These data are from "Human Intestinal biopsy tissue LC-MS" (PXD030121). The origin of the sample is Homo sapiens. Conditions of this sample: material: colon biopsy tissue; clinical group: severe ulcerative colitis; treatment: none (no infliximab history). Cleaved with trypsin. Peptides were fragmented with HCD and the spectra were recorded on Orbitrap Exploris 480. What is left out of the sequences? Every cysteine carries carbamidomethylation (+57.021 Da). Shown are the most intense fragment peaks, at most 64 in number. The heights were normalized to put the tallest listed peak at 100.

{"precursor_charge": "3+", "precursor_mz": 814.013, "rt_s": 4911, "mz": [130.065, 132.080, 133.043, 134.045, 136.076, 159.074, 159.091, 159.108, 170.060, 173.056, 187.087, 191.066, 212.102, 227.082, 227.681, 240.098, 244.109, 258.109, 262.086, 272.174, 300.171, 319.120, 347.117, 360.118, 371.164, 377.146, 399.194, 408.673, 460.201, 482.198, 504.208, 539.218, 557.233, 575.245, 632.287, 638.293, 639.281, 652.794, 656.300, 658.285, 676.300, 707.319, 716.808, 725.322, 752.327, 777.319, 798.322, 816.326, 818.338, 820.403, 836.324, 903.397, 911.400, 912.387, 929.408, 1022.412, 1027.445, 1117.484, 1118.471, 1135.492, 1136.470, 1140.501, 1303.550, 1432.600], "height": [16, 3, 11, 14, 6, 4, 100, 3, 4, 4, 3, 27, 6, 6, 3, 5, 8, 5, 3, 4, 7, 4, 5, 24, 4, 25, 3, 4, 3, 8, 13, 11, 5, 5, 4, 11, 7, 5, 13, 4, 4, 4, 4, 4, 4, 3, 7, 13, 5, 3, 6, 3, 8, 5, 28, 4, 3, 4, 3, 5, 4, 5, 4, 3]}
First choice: EQGGQGVCLPNYEATCWLWGD (confidence 0.99)
Modified residues: only the fixed ones; Formula: C106H150N28O35S2; Calculated monoisotopic mass: 2439.0260 Da; Share of listed intensity explained: 76%; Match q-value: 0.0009; Protein match: IgGFc-binding protein (FCGBP, Q9Y6R7); Protein's organism: Homo sapiens; Observed mass: 2439.017 Da; Cleavage: one end was not made by the enzyme
Peak labels: 133.04 -> immonium C(cam), 134.05 -> y1, 136.08 -> immonium Y, 159.09 -> immonium W, 173.06 -> y2-H2O, 191.07 -> y2, 212.10 -> int. PN, 240.10 -> b2-H2O, 244.11 -> int. WG, 258.11 -> b2, 262.09 -> int. TC, 272.17 -> int. WL-CO, 300.17 -> int. WL, 319.12 -> int. CW-CO, 347.12 -> int. CW, 371.16 -> int. QGGQ, 377.15 -> y3, 460.20 -> int. CWL, 482.20 -> b5-H2O, 504.21 -> int. PNYE, 539.22 -> b6-H2O, 557.23 -> b6, 575.25 -> int. PNYEA, 638.29 -> b7-H2O, 639.28 -> b7-NH3, 656.30 -> b7, 658.29 -> y5-H2O, 676.30 -> y5, 798.32 -> b8-H2O, 816.33 -> b8, 818.34 -> y6-H2O, 836.32 -> y6, 911.40 -> b9-H2O, 912.39 -> b9-NH3, 929.41 -> b9, 1140.50 -> b11, 1303.55 -> b12, 1432.60 -> b13